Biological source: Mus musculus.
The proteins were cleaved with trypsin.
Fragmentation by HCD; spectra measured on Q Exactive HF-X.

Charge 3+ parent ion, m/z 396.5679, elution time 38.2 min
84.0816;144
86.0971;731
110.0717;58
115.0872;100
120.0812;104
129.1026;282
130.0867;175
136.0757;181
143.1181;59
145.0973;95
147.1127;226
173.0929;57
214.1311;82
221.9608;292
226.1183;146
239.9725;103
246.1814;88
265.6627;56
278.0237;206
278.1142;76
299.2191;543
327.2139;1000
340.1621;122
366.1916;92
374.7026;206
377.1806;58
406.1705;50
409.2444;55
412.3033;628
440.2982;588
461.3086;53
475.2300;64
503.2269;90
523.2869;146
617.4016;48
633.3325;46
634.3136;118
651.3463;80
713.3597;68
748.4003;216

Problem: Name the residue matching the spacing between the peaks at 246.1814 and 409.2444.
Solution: The residue matching the gap of 163.0630 is tyrosine (Y), residue mass 163.0633.

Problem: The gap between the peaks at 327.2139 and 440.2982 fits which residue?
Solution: The two peaks differ by 113.0843; this matches leucine or isoleucine (L/I), residue mass 113.0841.

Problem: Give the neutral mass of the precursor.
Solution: Take the m/z, subtract 1.00728, multiply what remains by 3, and you get 1186.682 Da.

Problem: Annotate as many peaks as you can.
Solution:
  147.1127 y1
  246.1814 y2
  409.2444 y3
  523.2869 y4
  651.3463 y5
  748.4003 y6
  374.7026 y6²⁺
  214.1311 b2
  327.2139 b3
  440.2982 b4
  129.1026 y1-H2O
  130.0867 y1-NH3
  634.3136 y5-NH3
  366.1916 y6-NH3²⁺
  299.2191 a3
  412.3033 a4
  226.1183 internal PQ
  278.1142 internal NY
  340.1621 internal PQN
  377.1806 internal NYV
  406.1705 internal QNY
  503.2269 internal PQNY
  84.0816 immonium K-NH3
  86.0971 immonium L/I
  136.0757 immonium Y

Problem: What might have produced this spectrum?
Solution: RGLIPQNYVK [99%]